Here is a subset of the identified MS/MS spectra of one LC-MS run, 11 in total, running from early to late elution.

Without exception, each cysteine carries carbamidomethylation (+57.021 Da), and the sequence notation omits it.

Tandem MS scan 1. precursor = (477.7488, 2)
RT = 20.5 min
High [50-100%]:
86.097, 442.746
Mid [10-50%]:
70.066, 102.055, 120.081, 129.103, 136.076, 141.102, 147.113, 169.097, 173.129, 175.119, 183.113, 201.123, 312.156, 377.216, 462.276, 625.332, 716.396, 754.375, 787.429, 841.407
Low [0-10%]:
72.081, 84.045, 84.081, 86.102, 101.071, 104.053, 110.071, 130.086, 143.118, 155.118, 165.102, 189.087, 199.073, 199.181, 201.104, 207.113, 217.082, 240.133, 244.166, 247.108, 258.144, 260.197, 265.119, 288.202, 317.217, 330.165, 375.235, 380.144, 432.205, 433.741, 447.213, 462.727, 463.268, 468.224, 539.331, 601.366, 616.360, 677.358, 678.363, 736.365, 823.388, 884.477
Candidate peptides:
* LSEYSSLR (confidence 0.99)
Formula: C41H67N11O15
Explained intensity: 52%
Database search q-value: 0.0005
Species: Psylliodes chrysocephalus
Stretches of unproven order: Y4-S5
Interpreted peaks: 84.045 [imm. E-H2O], 86.097 [imm. L/I], 102.055 [imm. E], 136.076 [imm. Y], 173.129 [a2], 175.119 [y1], 183.113 [b2-H2O], 189.087 [int SE-CO], 199.073 [int SE-H2O], 201.123 [b2], 217.082 [int SE], 288.202 [y2], 312.156 [b3-H2O], 330.165 [b3], 375.235 [y3], 380.144 [int SEY], 625.332 [y5], 736.365 [y6-H2O], 754.375 [y6], 823.388 [y7-H2O], 841.407 [y7]

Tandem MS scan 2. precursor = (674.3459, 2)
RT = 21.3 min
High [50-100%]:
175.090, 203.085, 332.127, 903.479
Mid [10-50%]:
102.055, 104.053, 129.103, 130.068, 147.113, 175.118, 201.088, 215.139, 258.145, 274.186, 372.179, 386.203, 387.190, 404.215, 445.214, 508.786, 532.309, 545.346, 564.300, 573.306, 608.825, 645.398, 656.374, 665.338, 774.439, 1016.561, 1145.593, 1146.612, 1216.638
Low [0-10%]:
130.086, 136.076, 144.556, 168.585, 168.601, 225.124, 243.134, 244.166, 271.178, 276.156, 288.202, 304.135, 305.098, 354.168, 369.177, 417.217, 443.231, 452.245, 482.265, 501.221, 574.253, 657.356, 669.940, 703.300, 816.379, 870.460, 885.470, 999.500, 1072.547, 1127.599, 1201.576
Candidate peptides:
* MAELEEIKQEK (confidence 0.99)
Formula: C57H98N14O21S
Explained intensity: 82%
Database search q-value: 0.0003
Species: Psylliodes chrysocephalus
Stretches of unproven order: none
Interpreted peaks: 102.055 [imm. E], 104.053 [imm. M], 129.103 [y1-H2O], 130.086 [y1-NH3], 147.113 [y1], 175.090 [a2], 201.088 [int AE], 203.085 [b2], 215.139 [int EL-CO], 225.124 [int EL-H2O], 243.134 [int EL], 258.145 [y2-H2O], 276.156 [y2], 304.135 [a3], 332.127 [b3], 354.168 [int ELE-H2O], 372.179 [int ELE], 386.203 [y3-H2O], 387.190 [y3-NH3], 404.215 [y3], 417.217 [a4], 443.231 [y7-H2O^2], 445.214 [b4], 452.245 [y7^2], 501.221 [int ELEE], 508.786 [y8^2], 532.309 [y4], 564.300 [y9-H2O^2], 573.306 [y9^2], 574.253 [b5], 608.825 [y10^2], 645.398 [y5], 665.338 [precursor-H2O^2], 703.300 [b6], 774.439 [y6], 816.379 [b7], 885.470 [y7-H2O], 903.479 [y7], 1016.561 [y8], 1072.547 [b9], 1127.599 [y9-H2O], 1145.593 [y9], 1201.576 [b10], 1216.638 [y10]

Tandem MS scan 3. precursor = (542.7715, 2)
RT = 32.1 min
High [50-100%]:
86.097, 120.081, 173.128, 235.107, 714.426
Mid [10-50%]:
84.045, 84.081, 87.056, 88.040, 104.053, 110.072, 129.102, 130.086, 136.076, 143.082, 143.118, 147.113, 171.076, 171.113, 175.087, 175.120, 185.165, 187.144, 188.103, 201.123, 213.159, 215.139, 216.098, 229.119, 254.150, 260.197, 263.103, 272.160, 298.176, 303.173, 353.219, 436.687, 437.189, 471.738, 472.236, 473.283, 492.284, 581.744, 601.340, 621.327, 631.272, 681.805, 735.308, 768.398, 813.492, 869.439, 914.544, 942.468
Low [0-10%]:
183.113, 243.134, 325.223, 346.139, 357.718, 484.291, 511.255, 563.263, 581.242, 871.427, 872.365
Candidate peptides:
* NTTFETMIK (confidence 0.99)
Formula: C47H77N11O16S
Explained intensity: 31%
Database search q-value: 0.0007
Species: Psylliodes chrysocephalus
Stretches of unproven order: N1-T2, T6-M7
Interpreted peaks: 84.045 [imm. E-H2O], 84.081 [imm. K-NH3], 86.097 [imm. L/I], 87.056 [a1], 104.053 [imm. M], 120.081 [imm. F], 129.102 [y1-H2O], 130.086 [y1-NH3], 147.113 [y1], 188.103 [a2], 216.098 [b2], 260.197 [y2], 492.284 [y4], 621.327 [y5], 768.398 [y6], 869.439 [y7]
Further peaks fit a co-eluting peptide: VATVIQNLAR (2+), giving 171.113 [b2], 175.120 [y1], 272.160 [b3], 473.283 [y4], 601.340 [y5], 714.426 [y6], 813.492 [y7], 914.544 [y8]

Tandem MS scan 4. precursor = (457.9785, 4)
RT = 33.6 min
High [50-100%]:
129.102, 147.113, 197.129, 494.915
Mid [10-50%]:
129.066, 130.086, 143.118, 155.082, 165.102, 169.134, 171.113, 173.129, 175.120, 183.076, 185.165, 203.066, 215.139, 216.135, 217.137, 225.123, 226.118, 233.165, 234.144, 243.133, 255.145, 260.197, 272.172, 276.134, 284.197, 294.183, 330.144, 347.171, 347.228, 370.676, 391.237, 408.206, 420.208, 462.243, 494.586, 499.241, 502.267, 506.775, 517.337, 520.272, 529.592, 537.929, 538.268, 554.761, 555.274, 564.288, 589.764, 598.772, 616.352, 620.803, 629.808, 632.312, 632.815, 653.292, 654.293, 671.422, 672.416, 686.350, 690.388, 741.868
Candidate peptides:
* ELSDNKWHEGIEMIK (confidence 0.99)
Formula: C80H125N21O26S
Explained intensity: 28%
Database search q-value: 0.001
Species: Psylliodes chrysocephalus
Stretches of unproven order: E1-L2, S3-D4, N5-E9
Interpreted peaks: 129.102 [y1-H2O], 130.086 [y1-NH3], 147.113 [y1], 215.139 [a2], 225.123 [b2-H2O], 243.133 [b2], 260.197 [y2], 391.237 [y3], 462.243 [y11^3], 502.267 [y4-H2O], 520.272 [y4], 529.592 [y13^3], 589.764 [b10-H2O^2], 598.772 [b10^2], 690.388 [y6], 741.868 [y12-NH3^2]

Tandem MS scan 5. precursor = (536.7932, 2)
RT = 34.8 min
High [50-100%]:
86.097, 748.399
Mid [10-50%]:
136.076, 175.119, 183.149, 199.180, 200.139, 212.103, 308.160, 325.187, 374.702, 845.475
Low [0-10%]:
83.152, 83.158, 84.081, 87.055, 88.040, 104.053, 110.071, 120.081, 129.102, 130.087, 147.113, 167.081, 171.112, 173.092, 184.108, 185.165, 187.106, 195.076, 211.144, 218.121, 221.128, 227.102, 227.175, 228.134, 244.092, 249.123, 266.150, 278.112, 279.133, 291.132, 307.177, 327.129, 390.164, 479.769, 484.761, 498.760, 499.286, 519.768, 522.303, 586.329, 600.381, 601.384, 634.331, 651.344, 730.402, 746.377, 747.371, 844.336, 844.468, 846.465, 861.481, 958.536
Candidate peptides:
* NPLPEYLAR (confidence 0.99)
Formula: C49H77N13O14
Explained intensity: 61%
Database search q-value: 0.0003
Species: Psylliodes chrysocephalus
Stretches of unproven order: Y6-A8
Interpreted peaks: 86.097 [imm. L/I], 87.055 [a1], 136.076 [imm. Y], 175.119 [y1], 183.149 [int PL-CO], 184.108 [a2], 195.076 [b2-NH3], 211.144 [int PL], 212.103 [b2], 227.102 [int PE], 307.177 [b3-H2O], 308.160 [b3-NH3], 325.187 [b3], 374.702 [y6^2], 390.164 [int PEY], 479.769 [y8^2], 522.303 [y4], 651.344 [y5], 748.399 [y6], 861.481 [y7], 958.536 [y8]

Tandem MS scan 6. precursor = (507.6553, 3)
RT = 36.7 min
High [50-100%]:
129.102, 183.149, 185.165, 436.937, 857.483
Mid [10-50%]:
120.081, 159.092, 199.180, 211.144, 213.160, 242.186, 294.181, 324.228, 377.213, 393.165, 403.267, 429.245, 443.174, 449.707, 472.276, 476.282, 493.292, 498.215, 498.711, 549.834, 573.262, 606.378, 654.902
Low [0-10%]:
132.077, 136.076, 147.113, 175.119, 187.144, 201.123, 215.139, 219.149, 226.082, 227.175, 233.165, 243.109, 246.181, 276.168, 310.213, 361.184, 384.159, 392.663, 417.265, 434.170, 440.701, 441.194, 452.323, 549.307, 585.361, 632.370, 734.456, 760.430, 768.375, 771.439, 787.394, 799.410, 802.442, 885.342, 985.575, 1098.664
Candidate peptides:
* IVPILKPGAGVVTTR (confidence 0.99)
Formula: C70H125N19O18
Explained intensity: 47%
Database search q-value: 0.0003
Species: Psylliodes chrysocephalus
Stretches of unproven order: I1-V2, G8-A9, G10-V11
Interpreted peaks: 175.119 [y1], 185.165 [a2], 213.160 [b2], 276.168 [y2], 310.213 [b3], 324.228 [b6-NH3^2], 377.213 [y3], 429.245 [y9^2], 436.937 [y13^3], 452.323 [int PILK], 476.282 [y4], 493.292 [y10^2], 549.834 [y11^2], 606.378 [y12^2], 632.370 [y6], 654.902 [y13^2], 760.430 [y8], 857.483 [y9], 985.575 [y10], 1098.664 [y11]

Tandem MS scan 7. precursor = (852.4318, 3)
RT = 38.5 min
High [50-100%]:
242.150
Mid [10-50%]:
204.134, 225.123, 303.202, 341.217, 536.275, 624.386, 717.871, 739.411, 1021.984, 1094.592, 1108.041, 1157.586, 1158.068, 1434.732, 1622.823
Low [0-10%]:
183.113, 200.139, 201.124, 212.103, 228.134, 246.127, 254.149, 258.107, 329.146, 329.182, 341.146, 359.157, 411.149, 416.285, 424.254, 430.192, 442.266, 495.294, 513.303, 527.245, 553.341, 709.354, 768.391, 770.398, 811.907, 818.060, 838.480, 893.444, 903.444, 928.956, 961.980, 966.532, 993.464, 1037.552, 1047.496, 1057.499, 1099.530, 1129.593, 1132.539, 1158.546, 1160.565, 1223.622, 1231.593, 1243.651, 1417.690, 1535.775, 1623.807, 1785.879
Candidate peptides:
* IQVTAGEAYSTPNEGAQVDAHIVGK (confidence 0.99)
Formula: C110H175N31O39
Explained intensity: 82%
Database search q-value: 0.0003
Species: Psylliodes chrysocephalus
Stretches of unproven order: I1-Q2, P12-N13, G15-A16, G24-K25
Interpreted peaks: 183.113 [int VT-H2O], 200.139 [int QV-CO], 201.124 [int VT], 204.134 [y2], 212.103 [int PN], 225.123 [b2-NH3], 228.134 [int QV], 242.150 [b2], 258.107 [int AGE], 303.202 [y3], 329.146 [int AGEA], 329.182 [int QVT], 341.146 [int PNE], 341.217 [b3], 359.157 [int TAGE], 416.285 [y4], 424.254 [b4-H2O], 442.266 [b4], 495.294 [b5-H2O], 513.303 [b5], 553.341 [y5], 624.386 [y6], 709.354 [y14-NH3^2], 717.871 [y14^2], 739.411 [y7], 768.391 [y15^2], 770.398 [b8], 811.907 [y16^2], 838.480 [y8], 893.444 [y17^2], 928.956 [y18^2], 966.532 [y9], 993.464 [y19^2], 1021.984 [y20^2], 1057.499 [y21^2], 1094.592 [y11], 1099.530 [y22-NH3^2], 1108.041 [y22^2], 1157.586 [y23^2], 1223.622 [y12], 1417.690 [y14-NH3], 1434.732 [y14], 1535.775 [y15], 1622.823 [y16], 1785.879 [y17]

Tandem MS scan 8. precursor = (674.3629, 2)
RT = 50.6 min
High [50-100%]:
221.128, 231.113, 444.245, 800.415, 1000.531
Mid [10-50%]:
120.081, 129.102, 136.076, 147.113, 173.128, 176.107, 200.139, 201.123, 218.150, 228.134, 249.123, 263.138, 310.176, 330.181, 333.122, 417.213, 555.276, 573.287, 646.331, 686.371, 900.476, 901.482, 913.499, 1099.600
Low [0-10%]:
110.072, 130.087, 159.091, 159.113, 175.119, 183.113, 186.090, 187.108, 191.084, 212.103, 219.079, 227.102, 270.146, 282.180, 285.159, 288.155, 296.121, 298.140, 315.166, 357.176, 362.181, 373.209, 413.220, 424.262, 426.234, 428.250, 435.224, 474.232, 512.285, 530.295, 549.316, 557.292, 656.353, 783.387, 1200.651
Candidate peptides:
* FTVSINIEPEAK (confidence 0.99)
Formula: C61H98N14O20
Explained intensity: 75%
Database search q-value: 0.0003
Species: Psylliodes chrysocephalus
Stretches of unproven order: P9-E10
Interpreted peaks: 120.081 [imm. F], 129.102 [y1-H2O], 130.087 [y1-NH3], 147.113 [y1], 159.113 [int VS-CO], 187.108 [int VS], 200.139 [y2-H2O], 201.123 [y2-NH3], 218.150 [y2], 221.128 [a2], 227.102 [int EP], 228.134 [int IN], 231.113 [b2-H2O], 249.123 [b2], 270.146 [int TVS-H2O], 288.155 [int TVS], 298.140 [int PEA], 315.166 [int SIN], 330.181 [b3-H2O], 357.176 [int NIE], 417.213 [b4-H2O], 426.234 [y4-H2O], 428.250 [int SINI], 435.224 [b4], 444.245 [y4], 530.295 [b5-H2O], 555.276 [y5-H2O], 573.287 [y5], 686.371 [y6], 783.387 [y7-NH3], 800.415 [y7], 913.499 [y8], 1000.531 [y9], 1099.600 [y10], 1200.651 [y11]

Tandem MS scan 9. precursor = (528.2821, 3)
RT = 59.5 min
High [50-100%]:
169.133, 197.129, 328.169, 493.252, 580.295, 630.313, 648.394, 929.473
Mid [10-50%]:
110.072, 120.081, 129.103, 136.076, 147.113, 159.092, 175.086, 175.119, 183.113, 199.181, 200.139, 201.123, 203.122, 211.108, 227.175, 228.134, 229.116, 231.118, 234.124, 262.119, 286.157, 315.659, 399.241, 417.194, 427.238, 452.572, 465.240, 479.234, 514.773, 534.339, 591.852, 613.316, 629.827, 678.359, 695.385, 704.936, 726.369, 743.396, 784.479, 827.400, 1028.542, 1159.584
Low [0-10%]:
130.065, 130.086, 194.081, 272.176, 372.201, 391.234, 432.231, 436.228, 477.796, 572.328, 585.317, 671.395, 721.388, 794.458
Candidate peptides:
* LNPVMVWIHGGGFR (confidence 0.99)
Formula: C74H111N21O16S
Explained intensity: 69%
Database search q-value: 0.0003
Stretches of unproven order: L1-N2, G11-F13
Interpreted peaks: 110.072 [imm. H], 120.081 [imm. F], 159.092 [imm. W], 169.133 [int PV-CO], 175.119 [y1], 197.129 [int PV], 200.139 [a2], 203.122 [int VM-CO], 211.108 [b2-NH3], 228.134 [b2], 231.118 [int VM], 262.119 [int GGF], 286.157 [int VW], 315.659 [y6^2], 328.169 [int PVM], 372.201 [y7^2], 399.241 [int VWI], 417.194 [int MVW], 427.238 [int PVMV], 436.228 [y4], 452.572 [y12^3], 465.240 [y8^2], 493.252 [y5], 514.773 [y9^2], 580.295 [y10^2], 613.316 [int PVMVW], 629.827 [y11^2], 630.313 [y6], 678.359 [y12^2], 726.369 [y7-NH3], 743.396 [y7], 929.473 [y8], 1028.542 [y9], 1159.584 [y10]

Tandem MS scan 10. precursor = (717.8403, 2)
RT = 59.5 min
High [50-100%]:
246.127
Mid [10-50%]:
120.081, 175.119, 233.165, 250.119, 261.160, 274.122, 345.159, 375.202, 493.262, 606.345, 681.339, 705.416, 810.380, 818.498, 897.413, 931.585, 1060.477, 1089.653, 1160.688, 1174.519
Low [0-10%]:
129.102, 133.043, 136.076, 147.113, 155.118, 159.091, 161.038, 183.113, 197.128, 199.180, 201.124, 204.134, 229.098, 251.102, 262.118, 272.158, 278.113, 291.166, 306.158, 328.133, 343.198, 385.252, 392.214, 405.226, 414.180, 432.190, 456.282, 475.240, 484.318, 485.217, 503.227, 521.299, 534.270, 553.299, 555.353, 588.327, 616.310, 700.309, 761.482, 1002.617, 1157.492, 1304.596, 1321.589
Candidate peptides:
* LFNYSEFEVMR (confidence 0.99)
Formula: C66H95N15O19S
Explained intensity: 37%
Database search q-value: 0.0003
Species: Psylliodes chrysocephalus
Stretches of unproven order: none
Interpreted peaks: 120.081 [imm. F], 136.076 [imm. Y], 175.119 [y1], 233.165 [a2], 261.160 [b2], 306.158 [y2], 375.202 [b3], 405.226 [y3], 534.270 [y4], 681.339 [y5], 810.380 [y6], 897.413 [y7], 1060.477 [y8], 1157.492 [y9-NH3], 1174.519 [y9], 1321.589 [y10]

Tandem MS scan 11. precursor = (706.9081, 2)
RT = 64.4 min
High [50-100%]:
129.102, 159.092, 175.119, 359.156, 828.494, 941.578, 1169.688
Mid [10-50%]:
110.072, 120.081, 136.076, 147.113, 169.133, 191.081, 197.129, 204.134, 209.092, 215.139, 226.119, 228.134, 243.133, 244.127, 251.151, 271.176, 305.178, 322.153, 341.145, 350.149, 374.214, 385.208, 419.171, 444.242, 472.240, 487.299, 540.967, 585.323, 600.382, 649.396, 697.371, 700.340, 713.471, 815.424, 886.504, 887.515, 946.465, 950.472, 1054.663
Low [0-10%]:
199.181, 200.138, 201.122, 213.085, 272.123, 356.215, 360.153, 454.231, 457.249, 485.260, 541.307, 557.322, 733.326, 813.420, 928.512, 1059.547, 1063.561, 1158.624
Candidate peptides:
* DKDIIDIIIAQR (confidence 0.99)
Formula: C62H109N17O20
Explained intensity: 50%
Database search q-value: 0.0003
Species: Psylliodes chrysocephalus
Stretches of unproven order: A10-Q11
Interpreted peaks: 175.119 [y1], 226.119 [b2-H2O], 244.127 [b2], 341.145 [b3-H2O], 359.156 [b3], 374.214 [y3], 444.242 [a4], 454.231 [b4-H2O], 472.240 [b4], 487.299 [y4], 585.323 [b5], 600.382 [y5], 649.396 [y11^2], 713.471 [y6], 828.494 [y7], 941.578 [y8], 1054.663 [y9], 1169.688 [y10]

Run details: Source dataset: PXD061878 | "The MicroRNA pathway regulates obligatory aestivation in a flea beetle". Sampled organism(s): Psylliodes chrysocephalus. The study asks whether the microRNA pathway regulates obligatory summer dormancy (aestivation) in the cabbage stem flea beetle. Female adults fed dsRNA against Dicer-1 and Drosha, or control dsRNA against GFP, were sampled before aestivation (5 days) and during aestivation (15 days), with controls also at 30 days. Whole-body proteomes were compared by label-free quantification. Conditions of this sample: material: whole body, adult females (pool of 4). Proteolysis was carried out with trypsin. Acquisition: HCD on Q Exactive.